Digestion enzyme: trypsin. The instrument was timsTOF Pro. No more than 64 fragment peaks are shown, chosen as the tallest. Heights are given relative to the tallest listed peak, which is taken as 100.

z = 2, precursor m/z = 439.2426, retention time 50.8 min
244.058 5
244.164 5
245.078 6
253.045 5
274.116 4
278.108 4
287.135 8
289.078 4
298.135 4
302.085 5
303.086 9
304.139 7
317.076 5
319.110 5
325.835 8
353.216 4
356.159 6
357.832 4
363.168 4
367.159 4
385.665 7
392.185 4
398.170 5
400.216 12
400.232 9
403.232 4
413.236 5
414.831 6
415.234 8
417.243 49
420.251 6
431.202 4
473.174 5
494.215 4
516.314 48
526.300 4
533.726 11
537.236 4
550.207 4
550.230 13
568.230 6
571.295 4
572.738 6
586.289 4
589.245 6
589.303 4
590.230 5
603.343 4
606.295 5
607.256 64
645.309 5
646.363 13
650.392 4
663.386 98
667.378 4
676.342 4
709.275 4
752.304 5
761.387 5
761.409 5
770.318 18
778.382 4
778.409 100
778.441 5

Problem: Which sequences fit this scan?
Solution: VDFVLER, very high, 98%

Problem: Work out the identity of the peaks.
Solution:
y6+	778.409
y5+	663.386
y3+	417.243
y4+	516.314
y5-NH3+	646.363
y3-NH3+	400.216
y2-NH3+	287.135
y6-NH3+	761.387

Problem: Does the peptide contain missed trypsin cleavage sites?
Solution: The peptide contains none.

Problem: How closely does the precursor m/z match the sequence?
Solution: The error is +0.1 ppm relative to the theoretical m/z of 439.2425.

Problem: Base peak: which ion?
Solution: m/z 778.409: y6+, the last 6 residues (DFVLER), charge 1+.